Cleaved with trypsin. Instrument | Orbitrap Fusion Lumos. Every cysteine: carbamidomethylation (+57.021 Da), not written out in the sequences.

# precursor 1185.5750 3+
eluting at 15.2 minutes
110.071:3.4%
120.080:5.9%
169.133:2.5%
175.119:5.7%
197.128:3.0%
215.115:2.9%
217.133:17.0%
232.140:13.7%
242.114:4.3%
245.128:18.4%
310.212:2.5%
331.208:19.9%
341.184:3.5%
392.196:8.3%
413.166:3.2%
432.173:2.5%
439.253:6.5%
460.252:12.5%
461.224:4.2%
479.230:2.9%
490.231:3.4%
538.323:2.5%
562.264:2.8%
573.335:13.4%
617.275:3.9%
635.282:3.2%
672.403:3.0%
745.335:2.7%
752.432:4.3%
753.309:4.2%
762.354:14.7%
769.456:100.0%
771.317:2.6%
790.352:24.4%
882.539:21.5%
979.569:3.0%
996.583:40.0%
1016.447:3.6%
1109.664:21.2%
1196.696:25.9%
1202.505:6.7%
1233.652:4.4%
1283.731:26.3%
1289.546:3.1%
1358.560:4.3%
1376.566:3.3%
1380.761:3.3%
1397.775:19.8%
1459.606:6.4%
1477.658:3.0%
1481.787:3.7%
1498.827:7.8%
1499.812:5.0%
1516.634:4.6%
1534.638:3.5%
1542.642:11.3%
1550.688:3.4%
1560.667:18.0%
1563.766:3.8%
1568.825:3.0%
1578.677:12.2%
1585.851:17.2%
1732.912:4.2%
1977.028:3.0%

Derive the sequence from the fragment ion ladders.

Neutral precursor mass: 3553.703 Da, from m/z 1185.5750 at charge 3+.

Take water plus a proton (19.018) as the start and read the y series from the C-terminus:
y1 175.119: +156.101 = R
y2 232.140: +57.021 = G
y3 331.208: +99.068 = V
y4 460.252: +129.044 = E
y5 573.335: +113.083 = L/I
y6 672.403: +99.068 = V
y7 769.456: +97.053 = P
y8 882.539: +113.083 = L/I
y9 996.583: +114.044 = N
y10 1109.664: +113.081 = L/I
y11 1196.696: +87.032 = S
y12 1283.731: +87.035 = S
y13 1397.775: +114.044 = N
y14 1498.827: +101.052 = T
y15 1585.851: +87.024 = S
y16 1732.912: +147.061 = F
y18 1977.028: +244.116 = tentatively F + P, or L/I + M, order unknown
Subtracting the last y ion from MH+: 1577.68 = a gap, left open

b series read N-terminus first; origin at a proton (1.007):
b? 490.231: +489.224 = a gap, left open
b? 790.352: +300.121 = tentatively H + Y, or N + W, order unknown
b? 1016.447: +226.095 = tentatively E + P, order unknown
b? 1202.505: +186.058 = tentatively A + D, or E + G, order unknown
b? 1289.546: +87.041 = S
b? 1376.566: +87.020 = S
b? 1578.677: +202.111 = maybe T + T

So far the sequence reads [489.224][300.121][226.095][186.058]SS[202.111][244.116]FSTNSSLNLPVLEVGR, with masses in place of the unread parts. Leu and Ile weigh the same, so both are written L.

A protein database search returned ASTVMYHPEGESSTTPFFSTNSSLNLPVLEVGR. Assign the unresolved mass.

489.224 Da is ASTVM, whose residues add up to 489.226.
300.121 Da is YH, whose residues add up to 300.122.
226.095 Da is PE, whose residues add up to 226.095.
186.058 Da is GE, whose residues add up to 186.064.
202.111 Da is TT, whose residues add up to 202.095.
244.116 Da is PF, whose residues add up to 244.121.
Total: 3553.704 Da calculated, 3553.703 Da from the precursor.

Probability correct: 99%
Ion assignments: 769.456 -> y7; 996.583 -> y9; 1283.731 -> y12; 1196.696 -> y11; 790.352 -> b7; 882.539 -> y8; 1109.664 -> y10; 331.208 -> y3; 1397.775 -> y13; 245.128 -> internal PF; 1560.667 -> b15-H2O; 1585.851 -> y15; 217.133 -> internal PF-CO; 762.354 -> a7; 232.140 -> y2; 573.335 -> y5; 460.252 -> y4; 1578.677 -> b15; 392.196 -> internal PFF; 1498.827 -> y14; 1202.505 -> b11; 439.253 -> internal PVLE; 1459.606 -> b14-H2O; 120.080 -> F immonium; 175.119 -> y1; 1358.560 -> b13-H2O; 242.114 -> b3-H2O; 752.432 -> y7-NH3; 1732.912 -> y16; 1481.787 -> y14-NH3; 1016.447 -> b9; 341.184 -> b4-H2O; 490.231 -> b5; 110.071 -> H immonium; 1376.566 -> b13; 413.166 -> internal PEGE; 635.282 -> b6-H2O; 1289.546 -> b12; 672.403 -> y6; 1977.028 -> y18; 1568.825 -> y15-NH3; 197.128 -> internal PV; 479.230 -> internal PFFS; 215.115 -> y2-NH3; 538.323 -> internal PVLEV; 169.133 -> internal PV-CO; 310.212 -> internal LPV